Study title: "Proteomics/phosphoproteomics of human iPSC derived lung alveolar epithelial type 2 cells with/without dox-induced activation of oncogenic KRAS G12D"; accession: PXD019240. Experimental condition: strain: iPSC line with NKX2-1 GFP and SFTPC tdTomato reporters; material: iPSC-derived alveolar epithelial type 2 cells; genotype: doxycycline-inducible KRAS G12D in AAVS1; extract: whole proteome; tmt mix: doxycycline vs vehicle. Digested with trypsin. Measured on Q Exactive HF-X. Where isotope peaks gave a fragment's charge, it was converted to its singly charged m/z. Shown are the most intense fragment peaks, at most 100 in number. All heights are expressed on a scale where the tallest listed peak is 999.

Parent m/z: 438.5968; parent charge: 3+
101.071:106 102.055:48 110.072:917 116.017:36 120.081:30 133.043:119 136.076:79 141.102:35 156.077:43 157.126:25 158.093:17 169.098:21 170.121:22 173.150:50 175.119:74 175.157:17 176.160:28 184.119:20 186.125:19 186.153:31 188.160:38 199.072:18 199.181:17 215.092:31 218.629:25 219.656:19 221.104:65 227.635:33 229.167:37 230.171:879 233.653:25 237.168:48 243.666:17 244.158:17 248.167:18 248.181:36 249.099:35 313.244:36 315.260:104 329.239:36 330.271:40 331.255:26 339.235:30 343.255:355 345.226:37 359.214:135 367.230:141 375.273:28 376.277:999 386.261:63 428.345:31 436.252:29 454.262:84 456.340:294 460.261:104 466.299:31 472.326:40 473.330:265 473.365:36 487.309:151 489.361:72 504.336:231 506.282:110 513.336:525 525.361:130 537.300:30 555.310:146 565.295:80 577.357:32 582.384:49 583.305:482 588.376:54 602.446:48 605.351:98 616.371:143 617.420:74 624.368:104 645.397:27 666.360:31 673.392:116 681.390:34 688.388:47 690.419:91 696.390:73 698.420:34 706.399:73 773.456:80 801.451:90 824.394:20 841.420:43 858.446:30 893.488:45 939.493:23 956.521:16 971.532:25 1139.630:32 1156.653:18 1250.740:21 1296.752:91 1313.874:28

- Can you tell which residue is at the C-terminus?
  Lysine (K).

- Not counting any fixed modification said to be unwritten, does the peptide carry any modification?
  Yes. What should be reported: a TMT 6/10/11-plex tag on the N-terminus, carbamidomethylation on C3 and a TMT 6/10/11-plex tag on K7.

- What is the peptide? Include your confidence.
  (+229.16)-LLC(+57.02)GQHK(+229.16)
Estimated probability: 0.99

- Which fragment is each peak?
  101.071 is imm(Q); 110.072 is imm(H); 133.043 is imm(C(cam)); 230.171 is intact tag; 315.260 is a1; 343.255 is b1; 376.277 is y1; 428.345 is a2; 456.340 is b2; 513.336 is y2; 588.376 is a3; 616.371 is b3; 624.368 is y3-NH3; 645.397 is a4; 673.392 is b4; 681.390 is y4-NH3; 698.420 is y4; 773.456 is a5; 801.451 is b5; 841.420 is y5-NH3; 858.446 is y5; 971.532 is y6

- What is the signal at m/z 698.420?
  That's y4 at m/z 698.420, in other words the last 4 residues (GQHK), charge 1+.

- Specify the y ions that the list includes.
  y1, y2, y4, y5 and y6.